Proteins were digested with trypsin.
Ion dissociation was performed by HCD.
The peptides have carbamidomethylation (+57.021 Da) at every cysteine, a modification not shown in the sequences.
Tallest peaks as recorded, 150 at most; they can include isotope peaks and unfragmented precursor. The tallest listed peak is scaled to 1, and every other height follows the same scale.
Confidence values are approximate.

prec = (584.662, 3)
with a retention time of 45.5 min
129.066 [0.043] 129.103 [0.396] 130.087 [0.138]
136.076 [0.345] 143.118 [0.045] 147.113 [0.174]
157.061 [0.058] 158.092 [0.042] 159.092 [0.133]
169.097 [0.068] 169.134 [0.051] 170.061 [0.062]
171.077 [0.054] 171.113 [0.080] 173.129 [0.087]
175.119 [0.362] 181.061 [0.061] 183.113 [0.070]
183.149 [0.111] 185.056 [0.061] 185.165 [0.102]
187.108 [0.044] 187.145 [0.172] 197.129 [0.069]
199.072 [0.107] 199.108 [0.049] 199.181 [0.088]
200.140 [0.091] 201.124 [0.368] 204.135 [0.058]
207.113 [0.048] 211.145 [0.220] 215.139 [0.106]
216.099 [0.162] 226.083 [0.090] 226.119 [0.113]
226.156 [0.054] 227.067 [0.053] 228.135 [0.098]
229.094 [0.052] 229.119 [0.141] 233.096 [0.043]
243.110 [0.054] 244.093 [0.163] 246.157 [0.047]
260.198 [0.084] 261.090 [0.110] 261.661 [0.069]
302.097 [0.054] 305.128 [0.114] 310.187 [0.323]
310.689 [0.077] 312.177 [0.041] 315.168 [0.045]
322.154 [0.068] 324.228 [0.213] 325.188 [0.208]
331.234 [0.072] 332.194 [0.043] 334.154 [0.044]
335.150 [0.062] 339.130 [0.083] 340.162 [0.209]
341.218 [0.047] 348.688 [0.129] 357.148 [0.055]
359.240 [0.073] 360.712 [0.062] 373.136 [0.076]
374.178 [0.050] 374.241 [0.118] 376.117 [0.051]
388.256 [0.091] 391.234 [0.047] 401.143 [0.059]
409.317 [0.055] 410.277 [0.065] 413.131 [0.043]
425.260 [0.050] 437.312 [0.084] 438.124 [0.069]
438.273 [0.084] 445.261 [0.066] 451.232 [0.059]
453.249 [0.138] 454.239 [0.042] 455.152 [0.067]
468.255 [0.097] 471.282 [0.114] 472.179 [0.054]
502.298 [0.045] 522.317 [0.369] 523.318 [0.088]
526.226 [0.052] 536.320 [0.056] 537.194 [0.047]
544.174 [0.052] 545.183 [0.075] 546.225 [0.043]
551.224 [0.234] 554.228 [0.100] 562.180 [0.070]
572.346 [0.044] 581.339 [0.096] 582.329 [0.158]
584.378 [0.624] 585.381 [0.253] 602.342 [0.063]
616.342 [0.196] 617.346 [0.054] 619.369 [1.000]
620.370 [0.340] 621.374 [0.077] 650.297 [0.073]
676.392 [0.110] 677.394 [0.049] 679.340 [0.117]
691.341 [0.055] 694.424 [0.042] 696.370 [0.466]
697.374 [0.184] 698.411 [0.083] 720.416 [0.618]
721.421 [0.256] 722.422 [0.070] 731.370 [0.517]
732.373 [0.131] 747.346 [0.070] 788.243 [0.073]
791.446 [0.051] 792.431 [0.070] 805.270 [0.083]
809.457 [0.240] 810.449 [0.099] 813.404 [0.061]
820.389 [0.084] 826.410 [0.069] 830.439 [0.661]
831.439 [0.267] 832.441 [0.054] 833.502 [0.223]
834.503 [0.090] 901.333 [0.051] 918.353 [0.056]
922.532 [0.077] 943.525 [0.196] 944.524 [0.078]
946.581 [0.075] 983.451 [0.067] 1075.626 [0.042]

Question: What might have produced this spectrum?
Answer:
1. DLKPQNLLVDNNGAIK (very strong)

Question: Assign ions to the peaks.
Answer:
- 129.103: y1-H2O
- 130.087: y1-NH3
- 147.113: y1
- 201.124: a2
- 229.119: b2
- 243.110: internal NGA
- 260.198: y2
- 331.234: y3
- 340.162: internal PQN
- 341.218: internal NLL
- 348.688: b6 2+
- 388.256: y4
- 401.143: internal DNNG
- 453.249: internal PQNL
- 468.255: internal KPQN
- 502.298: y5
- 582.329: b5
- 616.342: y6
- 617.346: y6 13C
- 679.340: b6-NH3
- 696.370: b6
- 697.374: b6 13C
- 731.370: y7
- 732.373: y7 13C
- 791.446: b7-H2O
- 792.431: b7-NH3
- 809.457: b7
- 830.439: y8
- 831.439: y8 13C
- 832.441: y8 13C2
- 922.532: b8
- 943.525: y9
- 944.524: y9 13C

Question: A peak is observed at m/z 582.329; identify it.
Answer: m/z 582.329 is due to b5, that is, the first 5 residues (DLKPQ), charge 1+.